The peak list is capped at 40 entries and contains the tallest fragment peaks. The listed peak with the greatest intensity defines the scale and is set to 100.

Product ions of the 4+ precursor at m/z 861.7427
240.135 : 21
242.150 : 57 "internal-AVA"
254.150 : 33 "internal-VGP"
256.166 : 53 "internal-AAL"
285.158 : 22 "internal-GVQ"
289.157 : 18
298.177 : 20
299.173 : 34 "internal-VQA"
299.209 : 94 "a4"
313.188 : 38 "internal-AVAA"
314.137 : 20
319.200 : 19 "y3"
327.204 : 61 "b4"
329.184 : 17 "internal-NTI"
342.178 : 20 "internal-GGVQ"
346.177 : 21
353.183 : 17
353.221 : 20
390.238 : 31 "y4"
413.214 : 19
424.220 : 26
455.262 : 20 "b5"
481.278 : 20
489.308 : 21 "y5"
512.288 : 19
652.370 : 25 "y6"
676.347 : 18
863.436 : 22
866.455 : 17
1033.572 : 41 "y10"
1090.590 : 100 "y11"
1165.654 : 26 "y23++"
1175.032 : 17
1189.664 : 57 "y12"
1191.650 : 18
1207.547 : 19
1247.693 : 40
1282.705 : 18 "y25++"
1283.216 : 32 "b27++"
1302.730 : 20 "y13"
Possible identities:
1) LGGVQAVAALAYGTNTIAKVDKIVGPGNIYVATAK (prob. 90%)
PTMs: none
Calculated mass: 3442.9188 Da
Backbone bonds with an ion: 13 of 34
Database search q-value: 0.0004
Measured neutral mass: 3442.942 Da
Residues the ladder does not order: L1-V4, A6-L10, A11-Y12, G13-K22, P26-G27, N28-I29, T33-K35

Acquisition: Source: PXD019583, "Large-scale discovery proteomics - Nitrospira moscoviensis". Species of origin: Nitrospira moscoviensis. The sample: strain: M-1; genome: NZ_CP011801.1; material: cells; medium: NOB mineral salts medium with nitrite; setting: membrane bioreactor, steady state; extract: membrane protein fraction (DDM solubilised). For digestion, trypsin was used. Instrument: Q Exactive.